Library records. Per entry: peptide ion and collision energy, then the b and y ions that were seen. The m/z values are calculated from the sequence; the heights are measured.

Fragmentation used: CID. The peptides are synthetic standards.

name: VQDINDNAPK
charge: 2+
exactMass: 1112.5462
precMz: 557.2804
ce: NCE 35
Mz: [1014.485, 967.448, 886.427, 870.395, 799.358, 771.400, 685.315, 658.315, 570.288, 544.273, 507.746, 456.245, 429.246, 343.161, 315.203, 244.166, 228.134]
ab: [20, 10, 1000, 140, 20, 260, 70, 450, 30, 80, 160, 110, 140, 240, 60, 210, 400]
ion: ["y9", "b9", "y8", "b8", "b7", "y7", "b6", "y6", "b5", "y5", "y9++", "b4", "y4", "b3", "y3", "y2", "b2"]

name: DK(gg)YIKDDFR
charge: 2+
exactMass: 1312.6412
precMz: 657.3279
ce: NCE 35
Mz: [1139.537, 992.468, 956.484, 877.441, 793.420, 762.414, 680.336, 634.320, 599.814, 570.272, 552.241, 521.235, 439.224, 437.214, 397.214, 381.711, 358.172, 340.672, 322.187, 276.624]
ab: [20, 840, 410, 110, 270, 30, 140, 300, 630, 40, 70, 80, 10, 70, 10, 10, 50, 20, 1000, 20]
ion: ["b8", "b7", "y7", "b6", "y6", "b5", "y5", "b4", "y8++", "b8++", "y4", "b3", "b6++", "y3", "y6++", "b5++", "b2", "y5++", "y2", "y4++"]

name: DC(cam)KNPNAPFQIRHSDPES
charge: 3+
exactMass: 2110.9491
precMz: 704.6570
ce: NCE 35
Mz: [1312.628, 1068.507, 1003.961, 940.448, 939.439, 918.953, 897.388, 890.913, 854.906, 833.399, 827.364, 800.336, 797.884, 789.883, 749.358, 729.298, 721.354, 692.336, 671.263, 656.818, 643.303, 615.255, 608.291, 586.761, 534.204, 522.732, 518.203, 470.728, 449.198, 447.172, 404.160, 400.671, 332.145, 276.065, 235.092]
ab: [30, 10, 50, 50, 60, 170, 20, 1000, 360, 310, 70, 70, 310, 130, 40, 20, 30, 150, 90, 90, 100, 40, 30, 30, 20, 30, 130, 20, 20, 30, 40, 20, 240, 50, 10]
ion: ["y11", "y9", "b17++", "y8", "b16++", "y16++", "b8", "b15++", "y15++", "b14++", "y7", "b7", "y14++", "b13++", "y13++", "b6", "b12++", "y12++", "y6", "y11++", "b11++", "b5", "y10++", "b10++", "y5", "b9++", "b4", "y8++", "b8++", "y4", "b3", "b7++", "y3", "b2", "y2"]

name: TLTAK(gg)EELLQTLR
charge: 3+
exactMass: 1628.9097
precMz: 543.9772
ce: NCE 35
Mz: [1001.563, 1000.531, 872.520, 764.938, 758.404, 743.477, 728.406, 708.396, 671.864, 657.872, 630.393, 629.362, 622.354, 621.340, 557.311, 517.309, 501.285, 500.769, 444.227, 436.764, 389.251, 387.224, 372.242, 316.187, 288.203, 259.158, 215.139, 175.119]
ab: [10, 20, 10, 10, 20, 30, 30, 1000, 20, 110, 120, 40, 60, 30, 40, 340, 50, 90, 40, 20, 110, 20, 30, 60, 30, 20, 90, 20]
ion: ["y8", "b8", "y7", "y12++", "b6", "y6", "b12++", "y11++", "b11++", "y10++", "y5", "b5", "y9++", "b10++", "b9++", "y4", "y8++", "b8++", "b7++", "y7++", "y3", "b4", "y6++", "b3", "y2", "y4++", "b2", "y1"]

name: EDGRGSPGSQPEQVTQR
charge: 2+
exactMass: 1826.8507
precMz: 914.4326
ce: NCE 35
Mz: [1653.746, 1370.666, 1226.612, 1197.513, 971.418, 857.448, 849.911, 792.398, 631.352, 613.810, 602.253]
ab: [10, 30, 50, 30, 30, 70, 90, 1000, 50, 20, 10]
ion: ["b16", "y13", "y11", "b12", "b10", "y7", "y16++", "y15++", "y5", "y11++", "b6"]

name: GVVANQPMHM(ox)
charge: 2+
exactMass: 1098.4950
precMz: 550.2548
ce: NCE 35
Mz: [943.412, 934.456, 844.344, 773.307, 659.264, 569.304, 531.205, 521.744, 472.210, 467.732, 441.246, 434.153, 422.676, 387.157, 327.203, 256.166, 166.053]
ab: [40, 70, 420, 420, 110, 180, 1000, 30, 390, 160, 110, 30, 60, 20, 80, 100, 40]
ion: ["y8", "b9", "y7", "y6", "y5", "b6", "y4", "y9++", "y8++", "b9++", "b5", "y3", "y7++", "y6++", "b4", "b3", "y1"]

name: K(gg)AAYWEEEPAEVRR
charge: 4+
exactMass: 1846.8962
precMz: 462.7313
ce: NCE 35
Mz: [863.405, 734.362, 650.818, 630.368, 561.249, 559.331, 558.602, 557.778, 548.283, 512.248, 496.727, 493.257, 488.569, 434.214, 432.206, 428.735, 385.219, 372.188, 367.685, 364.214, 331.220, 329.174, 315.688, 314.182, 243.145, 215.648, 187.115]
ab: [20, 90, 80, 50, 100, 20, 170, 300, 200, 20, 90, 1000, 40, 170, 260, 320, 40, 70, 210, 220, 10, 30, 20, 20, 30, 20, 20]
ion: ["b6", "b5", "y10++", "y5", "b8++", "y4", "b13+++", "y9++", "b4", "y12+++", "b7++", "y8++", "y11+++", "y10+++", "b6++", "y7++", "b3", "y9+++", "b5++", "y6++", "y2", "y8+++", "y5++", "b2", "y6+++", "y3++", "y4+++"]

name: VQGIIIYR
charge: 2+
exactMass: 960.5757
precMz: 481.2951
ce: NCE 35
Mz: [862.515, 787.471, 734.456, 677.434, 624.408, 564.350, 511.324, 451.266, 431.761, 398.240, 339.221, 338.182, 285.156, 228.134, 175.119]
ab: [20, 20, 1000, 50, 20, 390, 50, 140, 130, 190, 10, 70, 60, 330, 30]
ion: ["y7", "b7", "y6", "y5", "b6", "y4", "b5", "y3", "y7++", "b4", "y5++", "y2", "b3", "b2", "y1"]

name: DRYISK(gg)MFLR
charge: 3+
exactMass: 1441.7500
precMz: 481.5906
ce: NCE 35
Mz: [895.482, 877.453, 808.450, 664.369, 635.315, 586.318, 578.284, 566.312, 548.283, 504.750, 448.245, 439.230, 435.199, 404.729, 318.161, 288.203, 283.660, 272.135, 175.119]
ab: [38, 38, 38, 177, 418, 25, 89, 1000, 760, 177, 405, 165, 975, 190, 38, 203, 51, 63, 101]
ion: ["y6", "b6", "y5", "y9++", "b5", "y8++", "b8++", "y4", "b4", "b7++", "y6++", "b6++", "b3", "y5++", "b5++", "y2", "y4++", "b2", "y1"]

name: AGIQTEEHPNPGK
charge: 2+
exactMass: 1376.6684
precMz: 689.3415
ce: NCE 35
Mz: [1249.617, 1231.570, 1174.549, 1136.533, 1077.496, 1008.474, 963.453, 907.427, 866.400, 778.384, 729.341, 653.823, 649.342, 625.312, 616.289, 600.299, 587.778, 568.770, 539.252, 512.283, 504.741, 471.256, 454.217, 415.230, 370.208, 325.174, 301.187, 242.150, 204.134]
ab: [90, 110, 30, 110, 740, 790, 70, 350, 890, 370, 110, 210, 390, 290, 100, 70, 40, 340, 30, 1000, 30, 50, 50, 110, 80, 20, 480, 100, 30]
ion: ["y11", "b12", "b11", "y10", "b10", "y9", "b9", "y8", "b8", "y7", "b7", "y12++", "y6", "y11++", "b12++", "b6", "b11++", "y10++", "b10++", "y5", "y9++", "b5", "y8++", "y4", "b4", "y6++", "y3", "b3", "y2"]

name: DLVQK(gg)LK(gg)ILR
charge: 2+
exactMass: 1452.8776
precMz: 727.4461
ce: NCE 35
Mz: [1279.773, 1225.774, 1166.689, 1126.705, 1053.605, 998.647, 811.467, 756.509, 698.383, 669.933, 643.425, 640.390, 613.391, 583.848, 563.856, 527.306, 499.827, 456.245, 401.287, 328.187, 288.203, 229.118]
ab: [380, 50, 240, 370, 370, 570, 180, 700, 170, 170, 740, 20, 1000, 80, 240, 50, 80, 40, 450, 130, 240, 110]
ion: ["b9", "y8", "b8", "y7", "b7", "y6", "b6", "y5", "b5", "y9++", "y4", "b9++", "y8++", "b8++", "y7++", "b7++", "y6++", "b4", "y3", "b3", "y2", "b2"]

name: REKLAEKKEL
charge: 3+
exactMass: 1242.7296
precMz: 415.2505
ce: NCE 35
Mz: [855.505, 830.498, 727.410, 717.414, 646.377, 598.367, 556.825, 544.322, 527.330, 517.334, 492.303, 479.800, 428.256, 415.753, 414.246, 389.239, 364.208, 359.211, 299.687, 286.151, 264.169, 261.145, 259.171, 207.627, 195.123, 132.102]
ab: [120, 30, 310, 210, 180, 60, 1000, 10, 200, 300, 520, 50, 350, 40, 10, 190, 110, 400, 130, 530, 200, 20, 90, 10, 20, 110]
ion: ["b7", "y7", "b6", "y6", "y5", "b5", "b9++", "y9++", "b4", "y4", "b8++", "y8++", "b7++", "y7++", "b3", "y3", "b6++", "y6++", "b5++", "b2", "b4++", "y2", "y4++", "b3++", "y3++", "y1"]

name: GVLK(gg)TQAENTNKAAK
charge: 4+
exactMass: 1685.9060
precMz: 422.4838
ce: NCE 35
Mz: [613.367, 588.304, 537.781, 510.946, 473.751, 466.916, 438.233, 406.735, 392.539, 373.711, 371.216, 358.856, 316.690, 307.187, 270.181, 256.663, 157.097]
ab: [10, 120, 130, 1000, 900, 40, 60, 30, 200, 20, 80, 30, 20, 20, 40, 30, 90]
ion: ["b5", "y11++", "y10++", "y13+++", "y9++", "b12+++", "y8++", "b7++", "y11+++", "y7++", "b6++", "y10+++", "y6++", "b5++", "b3", "b4++", "b2"]

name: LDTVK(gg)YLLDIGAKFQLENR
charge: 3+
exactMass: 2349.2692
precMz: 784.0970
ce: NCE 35
Mz: [1416.773, 1290.680, 1288.715, 1175.653, 1119.100, 1088.586, 1062.569, 1061.586, 1060.604, 1031.565, 1011.063, 1005.548, 967.043, 961.528, 947.520, 934.510, 910.501, 846.472, 840.459, 834.436, 806.416, 772.938, 758.928, 708.890, 702.386, 673.372, 671.372, 659.347, 645.844, 644.861, 588.330, 531.289, 530.805, 503.277, 467.759, 429.234, 418.204, 403.711, 330.166, 289.162, 229.118]
ab: [20, 20, 30, 130, 80, 40, 120, 280, 70, 50, 210, 40, 30, 1000, 70, 50, 40, 50, 460, 70, 180, 100, 310, 80, 520, 50, 150, 120, 140, 20, 380, 140, 20, 60, 40, 30, 30, 20, 50, 60, 10]
ion: ["b12", "y11", "b10", "y10", "y18++", "b18++", "y9", "y17++", "b8", "b17++", "y16++", "y8", "b16++", "y15++", "b7", "y7", "b15++", "b14++", "y14++", "b6", "y6", "b13++", "y13++", "b12++", "y12++", "b11++", "b5", "y5", "y11++", "b10++", "y10++", "y4", "b8++", "y8++", "y7++", "b4", "y3", "y6++", "b3", "y2", "b2"]